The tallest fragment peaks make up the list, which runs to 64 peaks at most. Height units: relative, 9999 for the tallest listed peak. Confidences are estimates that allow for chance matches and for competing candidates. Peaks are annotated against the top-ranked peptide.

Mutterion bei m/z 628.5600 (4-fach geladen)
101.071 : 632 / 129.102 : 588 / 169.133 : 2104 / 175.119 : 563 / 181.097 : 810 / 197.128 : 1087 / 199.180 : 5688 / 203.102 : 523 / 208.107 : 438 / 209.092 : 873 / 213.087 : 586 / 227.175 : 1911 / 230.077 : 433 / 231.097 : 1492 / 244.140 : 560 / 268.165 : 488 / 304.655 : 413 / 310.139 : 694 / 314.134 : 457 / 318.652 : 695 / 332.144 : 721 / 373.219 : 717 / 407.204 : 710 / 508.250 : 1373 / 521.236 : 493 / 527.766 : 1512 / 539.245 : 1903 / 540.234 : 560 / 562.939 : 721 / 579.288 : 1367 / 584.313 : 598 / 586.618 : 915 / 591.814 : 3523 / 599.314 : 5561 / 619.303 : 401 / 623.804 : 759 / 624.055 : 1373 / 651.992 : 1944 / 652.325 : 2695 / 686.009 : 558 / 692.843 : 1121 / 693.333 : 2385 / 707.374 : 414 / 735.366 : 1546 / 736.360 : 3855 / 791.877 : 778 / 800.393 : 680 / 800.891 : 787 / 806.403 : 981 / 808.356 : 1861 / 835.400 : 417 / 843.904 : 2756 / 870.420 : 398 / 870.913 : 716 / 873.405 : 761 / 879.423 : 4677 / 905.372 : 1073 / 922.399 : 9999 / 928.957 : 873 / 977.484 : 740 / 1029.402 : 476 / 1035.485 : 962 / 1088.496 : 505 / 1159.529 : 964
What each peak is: 101.071 (a1); 169.133 (internal-PV-CO); 175.119 (y1); 197.128 (internal-PV); 203.102 (internal-TE-CO); 208.107 (b2-H2O); 209.092 (b2-NH3); 213.087 (internal-DP); 231.097 (internal-TE); 244.140 (internal-SR); 268.165 (internal-PVA); 310.139 (b3-NH3); 314.134 (internal-TET-H2O); 332.144 (internal-TET); 373.219 (y3); 527.766 (y9++); 539.245 (b5-H2O); 540.234 (b5-NH3); 562.939 (y15+++); 586.618 (y16+++); 591.814 (y10++); 599.314 (y5); 623.804 (p-H2O++++); 624.055 (p-NH3++++); 651.992 (y18+++); 652.325 (y18+++ M+1); 692.843 (y12++); 735.366 (b7-H2O); 736.360 (y13++); 791.877 (y14-NH3++); 800.393 (y14++); 800.891 (y14++ M+1); 806.403 (b8-H2O); 843.904 (y15++); 870.420 (y16-H2O++); 870.913 (y16-NH3++); 879.423 (y16++); 928.957 (y17++); 977.484 (y18++)
Sequence: QPTETPVASQSSDKPSRDPETPR via the M+1 peak (90%)
Modifications: none
Elemental formula: C103H168N32O41
Calculated monoisotopic mass: 2509.2045 Da
Bond coverage: 12 of 22

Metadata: Sampled organism(s): Homo sapiens. Experimental condition: strain: HEK293; material: cells; extract: total proteome; method: SILAC labelling; fraction: 08. Proteins were subjected to digestion with trypsin. Spectra were acquired by HCD fragmentation.